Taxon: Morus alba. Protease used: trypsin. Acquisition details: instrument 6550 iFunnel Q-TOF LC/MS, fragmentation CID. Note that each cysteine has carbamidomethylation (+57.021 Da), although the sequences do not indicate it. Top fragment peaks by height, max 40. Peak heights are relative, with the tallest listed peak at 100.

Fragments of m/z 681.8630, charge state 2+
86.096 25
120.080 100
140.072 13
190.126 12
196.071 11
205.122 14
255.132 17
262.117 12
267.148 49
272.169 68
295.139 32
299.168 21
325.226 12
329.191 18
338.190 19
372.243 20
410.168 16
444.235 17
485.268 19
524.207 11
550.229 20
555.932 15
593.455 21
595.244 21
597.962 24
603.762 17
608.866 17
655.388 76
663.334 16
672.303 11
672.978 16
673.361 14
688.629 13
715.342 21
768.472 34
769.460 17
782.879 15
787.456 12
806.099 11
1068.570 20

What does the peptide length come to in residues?
Residue count: 12.

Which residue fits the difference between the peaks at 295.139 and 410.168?
The gap is 115.029, which matches aspartate (D), residue mass 115.027.

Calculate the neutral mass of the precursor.
A neutral mass of 1361.711 Da follows from (m/z − 1.00728) × 2.

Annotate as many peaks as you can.
y2+: 272.169
y6+: 655.388
y7+: 768.472
y10+: 1068.570
b2+: 295.139
b3+: 410.168
b4+: 524.207
b5+: 595.244
a2+: 267.148
internal-NAI: 299.168
immonium L/I: 86.096
immonium F: 120.080

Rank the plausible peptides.
  FFDNAIGINVPR	99%

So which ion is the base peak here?
m/z 120.080: immonium F, the immonium ion of phenylalanine.